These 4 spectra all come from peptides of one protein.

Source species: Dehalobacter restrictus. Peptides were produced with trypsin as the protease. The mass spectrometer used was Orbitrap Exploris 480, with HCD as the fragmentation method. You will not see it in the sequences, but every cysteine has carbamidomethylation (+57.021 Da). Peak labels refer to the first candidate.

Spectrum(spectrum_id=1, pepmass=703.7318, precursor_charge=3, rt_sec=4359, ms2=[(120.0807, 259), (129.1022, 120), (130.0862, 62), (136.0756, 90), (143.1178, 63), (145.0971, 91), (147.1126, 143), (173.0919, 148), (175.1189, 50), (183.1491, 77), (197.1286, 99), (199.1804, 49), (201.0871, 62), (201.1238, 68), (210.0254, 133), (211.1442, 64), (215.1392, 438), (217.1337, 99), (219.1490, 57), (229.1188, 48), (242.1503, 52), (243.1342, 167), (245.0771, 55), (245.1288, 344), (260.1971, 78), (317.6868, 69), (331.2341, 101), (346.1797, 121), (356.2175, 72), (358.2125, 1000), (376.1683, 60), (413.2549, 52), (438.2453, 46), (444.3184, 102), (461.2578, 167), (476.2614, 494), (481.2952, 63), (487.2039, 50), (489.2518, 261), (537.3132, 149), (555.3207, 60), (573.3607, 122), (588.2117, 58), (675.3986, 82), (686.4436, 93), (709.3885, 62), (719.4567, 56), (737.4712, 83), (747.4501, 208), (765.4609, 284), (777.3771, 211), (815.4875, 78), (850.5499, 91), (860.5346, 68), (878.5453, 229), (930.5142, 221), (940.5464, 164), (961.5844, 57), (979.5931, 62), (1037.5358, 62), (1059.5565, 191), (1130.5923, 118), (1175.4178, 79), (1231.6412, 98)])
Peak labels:
147.1126,y1
260.1971,y2
331.2341,y3
444.3184,y4
573.3607,y5
686.4436,y6
815.4875,y7
930.5142,y8
1059.5565,y9
1130.5923,y10
1231.6412,y11
243.1342,b2
555.3207,b5
765.4609,b7
878.5453,b8
979.5931,b9
129.1022,y1-H2O
130.0862,y1-NH3
438.2453,b4-H2O
537.3132,b5-H2O
317.6868,b6-H2O++
747.4501,b7-H2O
860.5346,b8-H2O
961.5844,b9-H2O
481.2952,b9-H2O++
215.1392,a2
737.4712,a7
850.5499,a8
356.2175,internal IEL
487.2039,internal EDEI
Possible identities:
1. EIGRVPLLTAEDEIELALK | 99%

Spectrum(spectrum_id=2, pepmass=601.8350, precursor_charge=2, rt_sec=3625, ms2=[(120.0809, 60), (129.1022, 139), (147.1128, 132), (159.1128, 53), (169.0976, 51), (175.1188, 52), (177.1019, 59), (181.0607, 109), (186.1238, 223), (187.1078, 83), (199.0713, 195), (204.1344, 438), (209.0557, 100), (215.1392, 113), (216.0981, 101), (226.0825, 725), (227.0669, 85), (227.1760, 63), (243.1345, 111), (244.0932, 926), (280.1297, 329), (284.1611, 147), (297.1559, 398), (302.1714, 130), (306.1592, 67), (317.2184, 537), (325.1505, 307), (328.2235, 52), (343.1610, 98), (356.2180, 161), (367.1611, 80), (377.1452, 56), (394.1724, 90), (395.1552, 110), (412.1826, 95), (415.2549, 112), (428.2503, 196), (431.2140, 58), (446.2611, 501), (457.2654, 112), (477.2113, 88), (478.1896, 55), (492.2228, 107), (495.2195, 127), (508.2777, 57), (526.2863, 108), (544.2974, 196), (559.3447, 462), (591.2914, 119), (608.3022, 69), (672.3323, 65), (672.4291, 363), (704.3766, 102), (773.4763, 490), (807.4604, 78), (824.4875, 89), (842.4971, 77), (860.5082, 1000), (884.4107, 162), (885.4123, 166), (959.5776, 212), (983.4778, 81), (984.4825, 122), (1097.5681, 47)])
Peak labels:
147.1128,y1
204.1344,y2
317.2184,y3
446.2611,y4
559.3447,y5
672.4291,y6
773.4763,y7
860.5082,y8
959.5776,y9
244.0932,b2
343.1610,b3
129.1022,y1-H2O
186.1238,y2-H2O
187.1078,y2-NH3
428.2503,y4-H2O
842.4971,y8-H2O
226.0825,b2-H2O
227.0669,b2-NH3
325.1505,b3-H2O
412.1826,b4-H2O
216.0981,a2
215.1392,internal TL
227.1760,internal LI
243.1345,internal IE
284.1611,internal STL-H2O
302.1714,internal STL
328.2235,internal TLI
356.2180,internal LIE
415.2549,internal STLI
457.2654,internal TLIE
Possible identities:
1. ENVSTLIELGK | 99%
Apparently also in the isolation window: SALREDPDVILVGEMR (3+), giving y1 175.1188, y2 306.1592, y4 492.2228, y5 591.2914, b6 672.3323, y6 704.3766, b8 884.4107, b9 983.4778

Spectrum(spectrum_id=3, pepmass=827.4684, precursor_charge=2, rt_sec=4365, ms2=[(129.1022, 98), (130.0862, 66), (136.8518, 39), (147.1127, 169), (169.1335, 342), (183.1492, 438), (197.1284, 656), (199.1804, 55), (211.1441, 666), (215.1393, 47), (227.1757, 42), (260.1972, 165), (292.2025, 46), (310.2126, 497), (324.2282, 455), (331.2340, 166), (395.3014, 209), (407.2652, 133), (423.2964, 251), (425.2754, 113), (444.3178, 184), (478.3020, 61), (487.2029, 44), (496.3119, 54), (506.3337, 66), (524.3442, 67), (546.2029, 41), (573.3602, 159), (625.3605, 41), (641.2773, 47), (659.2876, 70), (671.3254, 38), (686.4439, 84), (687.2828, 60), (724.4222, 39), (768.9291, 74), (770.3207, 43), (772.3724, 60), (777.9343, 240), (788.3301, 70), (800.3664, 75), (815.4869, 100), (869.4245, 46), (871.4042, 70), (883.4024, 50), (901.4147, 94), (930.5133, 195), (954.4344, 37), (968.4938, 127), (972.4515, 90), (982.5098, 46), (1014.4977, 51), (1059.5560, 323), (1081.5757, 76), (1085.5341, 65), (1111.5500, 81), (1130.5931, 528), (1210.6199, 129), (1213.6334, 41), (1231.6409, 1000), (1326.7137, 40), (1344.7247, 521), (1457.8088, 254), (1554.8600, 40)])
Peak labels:
147.1127,y1
260.1972,y2
331.2340,y3
444.3178,y4
573.3602,y5
686.4439,y6
815.4869,y7
930.5133,y8
1059.5560,y9
1130.5931,y10
1231.6409,y11
1344.7247,y12
1457.8088,y13
1554.8600,y14
777.9343,y14++
197.1284,b2
310.2126,b3
423.2964,b4
524.3442,b5
724.4222,b7
968.4938,b9
1081.5757,b10
1210.6199,b11
129.1022,y1-H2O
130.0862,y1-NH3
1213.6334,y11-H2O
1326.7137,y12-H2O
768.9291,y14-H2O++
292.2025,b3-H2O
506.3337,b5-H2O
169.1335,a2
395.3014,a4
183.1492,internal PL-CO
199.1804,internal LL-CO
211.1441,internal PL
215.1393,internal LT
227.1757,internal LL
324.2282,internal PLL
425.2754,internal PLLT
487.2029,internal EDEI
496.3119,internal PLLTA
Possible identities:
1. VPLLTAEDEIELALK | 99%

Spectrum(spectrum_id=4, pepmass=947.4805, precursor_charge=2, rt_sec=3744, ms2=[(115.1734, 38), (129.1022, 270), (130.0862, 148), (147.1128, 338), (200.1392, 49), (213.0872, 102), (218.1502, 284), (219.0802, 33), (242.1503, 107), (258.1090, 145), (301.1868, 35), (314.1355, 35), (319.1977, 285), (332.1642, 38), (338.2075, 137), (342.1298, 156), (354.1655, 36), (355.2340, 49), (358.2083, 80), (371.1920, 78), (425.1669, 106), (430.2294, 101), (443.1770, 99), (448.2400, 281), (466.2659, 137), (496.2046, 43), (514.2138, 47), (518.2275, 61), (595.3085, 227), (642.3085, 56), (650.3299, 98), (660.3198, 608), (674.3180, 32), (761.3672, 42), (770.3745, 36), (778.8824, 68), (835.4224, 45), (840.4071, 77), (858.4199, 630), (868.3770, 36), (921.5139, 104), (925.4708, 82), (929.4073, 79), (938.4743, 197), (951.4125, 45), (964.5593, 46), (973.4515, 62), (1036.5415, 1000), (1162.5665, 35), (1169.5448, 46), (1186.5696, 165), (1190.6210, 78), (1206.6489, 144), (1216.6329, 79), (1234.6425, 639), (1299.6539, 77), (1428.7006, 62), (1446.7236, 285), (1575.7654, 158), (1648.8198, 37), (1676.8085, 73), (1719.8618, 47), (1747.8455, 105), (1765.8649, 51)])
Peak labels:
147.1128,y1
218.1502,y2
319.1977,y3
448.2400,y4
660.3198,y6
761.3672,y7
858.4199,y8
973.4515,y9
1186.5696,y11
1299.6539,y12
650.3299,y12++
1428.7006,y13
778.8824,y14++
835.4224,y15++
338.2075,b3
466.2659,b4
595.3085,b5
921.5139,b8
1036.5415,b9
1234.6425,b11
1446.7236,b13
1575.7654,b14
1676.8085,b15
1747.8455,b16
129.1022,y1-H2O
130.0862,y1-NH3
200.1392,y2-H2O
301.1868,y3-H2O
430.2294,y4-H2O
642.3085,y6-H2O
840.4071,y8-H2O
1169.5448,y11-NH3
770.3745,y14-NH3++
1216.6329,b11-H2O
1206.6489,a11
1648.8198,a15
1719.8618,a16
938.4743,precursor-H2O++
213.0872,internal DP
242.1503,internal LQ
258.1090,internal QE
314.1355,internal DPT
342.1298,internal PDE
355.2340,internal LLQ
371.1920,internal LQE
443.1770,internal TPDE
514.2138,internal PDETA
Possible identities:
1. [Gln->pyro-Glu]-QLLQELGRDPTPDETAK | 99%

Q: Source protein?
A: RNA polymerase sigma factor SigA (rpoD, A0A857DES0).

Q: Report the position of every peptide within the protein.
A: ENVSTLIELGK (29-39), EIGRVPLLTAEDEIELALK (123-141), VPLLTAEDEIELALK (127-141), QLLQELGRDPTPDETAK (243-259).

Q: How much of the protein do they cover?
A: In residues: 47 of 386, or 12%.